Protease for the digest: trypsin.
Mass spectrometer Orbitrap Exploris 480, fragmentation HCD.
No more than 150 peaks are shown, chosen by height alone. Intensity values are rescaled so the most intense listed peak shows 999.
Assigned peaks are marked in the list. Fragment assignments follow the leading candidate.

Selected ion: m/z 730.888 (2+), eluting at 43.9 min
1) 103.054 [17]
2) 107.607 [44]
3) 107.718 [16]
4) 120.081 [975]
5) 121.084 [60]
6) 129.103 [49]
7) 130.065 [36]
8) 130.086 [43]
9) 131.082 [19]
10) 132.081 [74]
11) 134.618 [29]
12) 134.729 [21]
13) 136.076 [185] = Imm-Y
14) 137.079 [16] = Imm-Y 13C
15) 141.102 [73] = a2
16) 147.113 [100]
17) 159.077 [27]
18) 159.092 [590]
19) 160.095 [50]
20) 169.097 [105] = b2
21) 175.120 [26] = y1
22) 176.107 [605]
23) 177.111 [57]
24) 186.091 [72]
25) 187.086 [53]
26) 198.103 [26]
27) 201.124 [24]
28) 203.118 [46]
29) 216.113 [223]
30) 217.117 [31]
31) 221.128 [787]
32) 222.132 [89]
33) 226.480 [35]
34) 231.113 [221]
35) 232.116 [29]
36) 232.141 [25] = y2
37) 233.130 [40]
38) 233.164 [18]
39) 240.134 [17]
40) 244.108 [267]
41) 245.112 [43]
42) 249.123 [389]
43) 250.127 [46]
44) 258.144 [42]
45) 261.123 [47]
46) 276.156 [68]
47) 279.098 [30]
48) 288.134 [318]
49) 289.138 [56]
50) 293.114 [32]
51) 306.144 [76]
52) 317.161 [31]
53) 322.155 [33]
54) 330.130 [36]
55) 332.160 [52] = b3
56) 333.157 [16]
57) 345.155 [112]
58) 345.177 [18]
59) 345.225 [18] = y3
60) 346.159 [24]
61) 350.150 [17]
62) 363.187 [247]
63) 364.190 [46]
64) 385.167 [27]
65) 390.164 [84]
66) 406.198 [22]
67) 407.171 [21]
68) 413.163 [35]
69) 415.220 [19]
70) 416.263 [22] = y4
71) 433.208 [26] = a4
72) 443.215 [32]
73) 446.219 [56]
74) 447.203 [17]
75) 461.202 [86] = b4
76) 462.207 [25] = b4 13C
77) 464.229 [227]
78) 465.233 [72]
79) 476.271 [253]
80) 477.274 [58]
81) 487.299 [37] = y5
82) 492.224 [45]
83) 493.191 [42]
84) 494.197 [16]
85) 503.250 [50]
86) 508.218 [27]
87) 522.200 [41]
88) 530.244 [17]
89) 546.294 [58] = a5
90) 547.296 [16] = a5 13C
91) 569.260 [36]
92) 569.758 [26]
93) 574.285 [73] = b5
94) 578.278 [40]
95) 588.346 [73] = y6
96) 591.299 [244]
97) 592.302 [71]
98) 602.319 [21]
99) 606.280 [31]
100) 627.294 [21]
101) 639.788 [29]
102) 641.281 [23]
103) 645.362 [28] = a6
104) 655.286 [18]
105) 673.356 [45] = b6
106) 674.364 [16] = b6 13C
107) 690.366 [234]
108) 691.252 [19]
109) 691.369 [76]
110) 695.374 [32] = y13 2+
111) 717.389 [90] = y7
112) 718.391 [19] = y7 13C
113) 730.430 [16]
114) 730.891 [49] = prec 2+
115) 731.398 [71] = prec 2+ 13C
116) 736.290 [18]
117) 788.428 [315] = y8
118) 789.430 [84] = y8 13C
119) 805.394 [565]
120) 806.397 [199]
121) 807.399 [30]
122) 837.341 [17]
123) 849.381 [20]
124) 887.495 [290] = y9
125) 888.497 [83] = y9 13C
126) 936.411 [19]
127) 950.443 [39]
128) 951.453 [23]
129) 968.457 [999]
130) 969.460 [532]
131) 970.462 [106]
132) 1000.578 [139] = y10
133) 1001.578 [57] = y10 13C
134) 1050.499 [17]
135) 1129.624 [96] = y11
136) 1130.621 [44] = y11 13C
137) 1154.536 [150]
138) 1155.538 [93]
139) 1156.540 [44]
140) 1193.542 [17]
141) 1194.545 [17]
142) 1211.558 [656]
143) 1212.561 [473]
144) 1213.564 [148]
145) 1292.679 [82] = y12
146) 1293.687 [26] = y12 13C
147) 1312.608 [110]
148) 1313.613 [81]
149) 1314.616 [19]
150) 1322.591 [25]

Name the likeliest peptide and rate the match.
{"APYELVAETAALGR": 0.99}
Likely interfering peptide: FTGWYDVDLSEK [z=2] - y1 147.113, b2 249.123, y2 276.156, b3 306.144, y3 363.187, y4 476.271, b4 492.224, y5 591.299, b5 655.286, y6 690.366, y7 805.394, y8 968.457, y9 1154.536, y10 1211.558, y11 1312.608